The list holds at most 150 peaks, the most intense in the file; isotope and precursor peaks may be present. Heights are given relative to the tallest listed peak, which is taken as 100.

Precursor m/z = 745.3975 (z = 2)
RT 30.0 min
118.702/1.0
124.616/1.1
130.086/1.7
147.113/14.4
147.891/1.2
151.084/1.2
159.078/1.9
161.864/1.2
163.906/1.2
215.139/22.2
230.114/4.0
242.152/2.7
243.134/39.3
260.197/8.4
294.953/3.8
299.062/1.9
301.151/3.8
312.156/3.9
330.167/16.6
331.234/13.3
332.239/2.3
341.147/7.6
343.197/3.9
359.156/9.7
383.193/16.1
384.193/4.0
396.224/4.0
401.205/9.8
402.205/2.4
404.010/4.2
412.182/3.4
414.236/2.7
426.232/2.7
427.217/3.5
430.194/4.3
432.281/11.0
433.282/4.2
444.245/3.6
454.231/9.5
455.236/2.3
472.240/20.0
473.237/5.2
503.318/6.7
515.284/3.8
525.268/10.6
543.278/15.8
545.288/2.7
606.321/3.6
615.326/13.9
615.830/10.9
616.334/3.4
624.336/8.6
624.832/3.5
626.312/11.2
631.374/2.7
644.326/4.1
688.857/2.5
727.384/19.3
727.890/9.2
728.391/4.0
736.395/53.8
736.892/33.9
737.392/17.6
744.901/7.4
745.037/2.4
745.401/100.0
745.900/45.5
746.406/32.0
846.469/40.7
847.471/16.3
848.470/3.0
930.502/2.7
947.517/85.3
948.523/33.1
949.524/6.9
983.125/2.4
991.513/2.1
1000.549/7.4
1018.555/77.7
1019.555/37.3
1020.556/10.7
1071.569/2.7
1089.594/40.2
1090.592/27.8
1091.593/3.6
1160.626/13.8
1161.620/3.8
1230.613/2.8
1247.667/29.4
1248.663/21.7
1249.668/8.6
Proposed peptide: LQ[Deamidated]SAAATTNQATALK
Reliability: almost certain, 99%
Elemental formula: C62H108N18O24
Share of listed intensity explained: 91%
Neutral mass: 1488.780 Da
Stretches of unproven order: T8-N9
Assigned peaks:
745.40 precursor^2
947.52 y9
1018.56 y10
736.40 precursor-H2O^2
745.90 precursor^2 isotope
846.47 y8
1089.59 y11
243.13 b2
1019.56 y10 isotope
736.89 precursor-H2O^2 isotope
948.52 y9 isotope
746.41 precursor^2 2nd isotope
1247.67 y13
1090.59 y11 isotope
215.14 a2
1248.66 y13 isotope
472.24 b5
737.39 precursor-H2O^2 2nd isotope
330.17 b3
847.47 y8 isotope
383.19 b4-H2O
543.28 b6
147.11 y1
615.33 y13-H2O^2
1160.63 y12
331.23 y3
626.31 b7-H2O
432.28 y4
615.83 y13-H2O^2 isotope
1020.56 y10 2nd isotope
525.27 b6-H2O
401.21 b4
359.16 internal Q[Deamidated]SAA
454.23 b5-H2O
1249.67 y13 2nd isotope
624.34 y13^2
260.20 y2
1000.55 y10-H2O
949.52 y9 2nd isotope
503.32 y5
433.28 y4 isotope
644.33 b7
230.11 internal SAA
384.19 b4-H2O isotope
312.16 b3-H2O
1161.62 y12 isotope
515.28 a6
301.15 internal QAT
1091.59 y11 2nd isotope
444.25 a5
624.83 y13^2 isotope
616.33 a7
848.47 y8 2nd isotope
1230.61 b13
1071.57 y11-H2O
930.50 y9-NH3
631.37 y6
688.86 y14^2
402.21 b4 isotope
332.24 y3 isotope
455.24 b5-H2O isotope
159.08 internal SA
130.09 y1-NH3

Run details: Species sampled: Homo sapiens. Ions fragmented via HCD.